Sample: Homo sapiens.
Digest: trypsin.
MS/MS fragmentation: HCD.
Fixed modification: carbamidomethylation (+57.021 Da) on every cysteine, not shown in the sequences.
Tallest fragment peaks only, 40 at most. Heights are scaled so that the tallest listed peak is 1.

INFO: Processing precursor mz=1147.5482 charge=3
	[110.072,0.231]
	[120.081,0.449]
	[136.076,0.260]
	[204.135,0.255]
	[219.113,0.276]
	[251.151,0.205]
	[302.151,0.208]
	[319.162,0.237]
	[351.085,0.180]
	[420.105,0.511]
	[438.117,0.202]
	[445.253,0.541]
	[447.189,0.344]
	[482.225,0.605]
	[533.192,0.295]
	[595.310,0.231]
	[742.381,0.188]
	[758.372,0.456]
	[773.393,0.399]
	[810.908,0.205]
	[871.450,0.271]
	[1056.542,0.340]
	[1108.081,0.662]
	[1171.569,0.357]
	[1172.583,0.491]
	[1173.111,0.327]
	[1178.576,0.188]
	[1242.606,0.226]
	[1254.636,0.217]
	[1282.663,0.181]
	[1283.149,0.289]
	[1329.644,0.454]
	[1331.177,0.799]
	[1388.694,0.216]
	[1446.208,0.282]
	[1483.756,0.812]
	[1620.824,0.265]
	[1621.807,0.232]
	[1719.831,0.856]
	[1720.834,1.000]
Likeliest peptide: (+43.01)-CFSIDNPGYEPEVVAVHPGGDTVAIGGVDGNVR
Confidence in the match: fairly high
Lower-ranked matches: none found
PTMs: carbamylation on the N-terminus
Formula: C148H226N42O51S
Precursor error: +3.6 ppm
Explained intensity: 36%
Backbone bonds with an ion: 6 of 32
Protein: WD repeat-containing protein 1 (WDR1, O75083)
Species: Homo sapiens
Precursor neutral mass: 3439.623 Da
Order not shown by the fragments: C1-N6, P7-E10, P11-V16, P18-I25, G26-D29, G30-R33
What each peak is: 1483.76 (y16), 1331.18 (y27^2), 1108.08 (y23^2), 445.25 (y4), 120.08 (F immonium), 773.39 (y8), 447.19 (internal PGYE), 1620.82 (y17), 136.08 (Y immonium), 110.07 (H immonium), 1254.64 (y13-H2O), 810.91 (y17^2), 742.38 (y16^2)